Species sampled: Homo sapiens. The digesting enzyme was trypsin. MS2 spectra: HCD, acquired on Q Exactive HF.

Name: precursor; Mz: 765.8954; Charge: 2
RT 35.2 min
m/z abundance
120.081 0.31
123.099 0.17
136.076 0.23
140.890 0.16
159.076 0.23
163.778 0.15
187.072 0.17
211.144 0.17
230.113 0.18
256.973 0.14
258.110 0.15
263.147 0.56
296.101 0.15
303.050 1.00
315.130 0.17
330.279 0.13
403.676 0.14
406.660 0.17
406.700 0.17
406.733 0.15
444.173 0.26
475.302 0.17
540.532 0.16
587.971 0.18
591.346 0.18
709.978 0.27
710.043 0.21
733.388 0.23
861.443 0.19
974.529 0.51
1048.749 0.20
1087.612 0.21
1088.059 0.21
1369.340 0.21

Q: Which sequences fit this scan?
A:
- DAQELLQEETRAK: very strong, 99%

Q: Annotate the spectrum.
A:
m/z 475.302: y4
m/z 733.388: y6
m/z 861.443: y7
m/z 974.529: y8
m/z 1087.612: y9
m/z 187.072: b2
m/z 315.130: b3
m/z 444.173: b4
m/z 159.076: a2

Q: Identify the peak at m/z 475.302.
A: m/z 475.302: y4, the last 4 residues (TRAK), charge 1+.

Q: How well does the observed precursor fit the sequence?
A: Theoretical m/z 765.8916; mass error +5.0 ppm.

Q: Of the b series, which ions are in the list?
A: b2, b3 and b4.